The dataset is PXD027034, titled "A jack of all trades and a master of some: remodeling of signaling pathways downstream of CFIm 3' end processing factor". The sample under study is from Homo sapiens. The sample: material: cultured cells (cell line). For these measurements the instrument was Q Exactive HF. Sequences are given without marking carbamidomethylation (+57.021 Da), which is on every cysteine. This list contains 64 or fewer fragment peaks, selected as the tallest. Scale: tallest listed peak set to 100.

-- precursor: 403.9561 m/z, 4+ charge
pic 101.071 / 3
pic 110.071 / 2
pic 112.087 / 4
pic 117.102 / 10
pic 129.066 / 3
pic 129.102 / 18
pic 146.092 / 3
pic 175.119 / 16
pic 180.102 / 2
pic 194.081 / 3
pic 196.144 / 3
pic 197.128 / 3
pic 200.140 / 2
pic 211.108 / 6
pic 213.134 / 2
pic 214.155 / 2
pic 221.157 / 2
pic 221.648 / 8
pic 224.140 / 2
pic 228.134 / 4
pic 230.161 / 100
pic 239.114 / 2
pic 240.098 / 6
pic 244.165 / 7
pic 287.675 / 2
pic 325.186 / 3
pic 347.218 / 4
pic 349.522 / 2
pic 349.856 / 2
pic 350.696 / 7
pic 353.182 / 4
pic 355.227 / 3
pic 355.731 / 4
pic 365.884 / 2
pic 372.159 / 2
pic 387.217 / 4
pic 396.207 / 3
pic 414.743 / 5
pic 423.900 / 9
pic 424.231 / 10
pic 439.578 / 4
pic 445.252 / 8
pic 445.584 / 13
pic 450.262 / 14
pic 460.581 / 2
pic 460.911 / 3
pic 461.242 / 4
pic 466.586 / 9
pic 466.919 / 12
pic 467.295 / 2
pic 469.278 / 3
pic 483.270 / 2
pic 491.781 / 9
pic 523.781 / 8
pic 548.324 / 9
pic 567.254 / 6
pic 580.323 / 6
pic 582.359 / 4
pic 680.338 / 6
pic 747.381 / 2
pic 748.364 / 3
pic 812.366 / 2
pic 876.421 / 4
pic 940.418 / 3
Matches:
1. VQQLM[Oxidation]AKGS[Phospho]DKRR (confidence 0.99)
Molecular formula: C62H114N23O23PS | Precursor error: +2.3 ppm | Bonds covered: 5 of 12 | Taxon: Homo sapiens | Precursor neutral mass: 1611.795 Da | Residues whose order the peaks leave open: V1-Q2, Q3-L4, M5-S9, K11-R12
Ion assignments: imm Q 101.071; imm R-NH3 112.087; y1 175.119; a2 200.140; b2-NH3 211.108; y3-NH3²⁺ 221.648; b2 228.134; y3²⁺ 230.161; y4²⁺ 287.675; y6-H3PO4²⁺ 350.696; y7-H3PO4²⁺ 414.743; y8-H3PO4²⁺ 450.262; b4 469.278; y9-H3PO4²⁺ 523.781; y10-H3PO4²⁺ 580.323; y12-H2O²⁺ 748.364